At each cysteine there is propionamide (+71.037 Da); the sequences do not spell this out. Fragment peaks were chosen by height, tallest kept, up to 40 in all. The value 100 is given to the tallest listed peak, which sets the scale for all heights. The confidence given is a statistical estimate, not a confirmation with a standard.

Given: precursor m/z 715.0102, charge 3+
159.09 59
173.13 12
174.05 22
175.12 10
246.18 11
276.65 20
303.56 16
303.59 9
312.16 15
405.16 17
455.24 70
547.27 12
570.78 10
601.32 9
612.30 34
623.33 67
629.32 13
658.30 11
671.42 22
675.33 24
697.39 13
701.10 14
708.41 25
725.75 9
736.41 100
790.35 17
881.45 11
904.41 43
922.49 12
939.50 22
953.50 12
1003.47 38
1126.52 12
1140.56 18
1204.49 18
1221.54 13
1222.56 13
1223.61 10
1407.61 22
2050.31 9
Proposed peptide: RSPNPALWW[Dioxidation]VNDQGDEVK [0.90]
Monoisotopic mass: 2142.0130 Da | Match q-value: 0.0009 | From protein: Acyl-coenzyme A synthetase ACSM1, mitochondrial (ACSM1, Q9BEA2) | Neutral mass: 2142.009 Da
Identified fragments: 246.18 y2; 547.27 y5; 675.33 y6; 790.35 y7; 904.41 y8; 1003.47 y9; 1221.54 y10; 1407.61 y11; 455.24 b4; 276.65 b5(2+); 623.33 b6; 312.16 b6(2+); 736.41 b7; 922.49 b8; 1140.56 b9; 570.78 b9(2+); 658.30 y6-NH3; 708.41 a7; 405.16 internal WW[Dioxidation]; 159.09 imm W

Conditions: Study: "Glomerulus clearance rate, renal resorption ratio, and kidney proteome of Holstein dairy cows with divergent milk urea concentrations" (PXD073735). Derived from Bos taurus. Recorded for this sample: strain: German Holstein; material: kidney cortex and medulla; medium: total mixed ration, 15% crude protein. Proteolysis: trypsin. Acquisition instrument: Q Exactive HF.